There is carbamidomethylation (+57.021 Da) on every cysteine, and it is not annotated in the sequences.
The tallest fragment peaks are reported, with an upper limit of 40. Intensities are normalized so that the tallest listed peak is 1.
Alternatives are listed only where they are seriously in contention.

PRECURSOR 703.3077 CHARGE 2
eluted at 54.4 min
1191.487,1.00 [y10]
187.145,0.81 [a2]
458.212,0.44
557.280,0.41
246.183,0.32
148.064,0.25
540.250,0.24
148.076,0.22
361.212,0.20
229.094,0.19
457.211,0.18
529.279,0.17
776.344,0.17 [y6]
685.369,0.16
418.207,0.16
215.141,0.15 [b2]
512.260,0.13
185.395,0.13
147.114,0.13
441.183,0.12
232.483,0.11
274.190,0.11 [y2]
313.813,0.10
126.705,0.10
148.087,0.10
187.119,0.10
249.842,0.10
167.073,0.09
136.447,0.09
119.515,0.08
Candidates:
- TIGNDEEEEDRV, 0.90
PTMs: none; Molecular formula: C55H88N16O27; Calculated monoisotopic mass: 1404.6005 Da; Error: +0.3 ppm; Share of listed intensity explained: 34%; Cleavages seen: 3 of 11; Residues the ladder does not order: T1-I2, G3-E6, E7-D10, R11-V12

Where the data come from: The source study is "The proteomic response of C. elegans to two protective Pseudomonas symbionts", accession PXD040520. Organism of origin: Caenorhabditis elegans. Sample details: material: whole body; genotype: wild type; treatment: Pseudomonas lurida MYb11; time: 12 h post L4 (young adult); medium: peptone-free medium plates. Cleavage enzyme: trypsin. The instrument was Orbitrap Fusion Lumos, and the fragmentation method was HCD.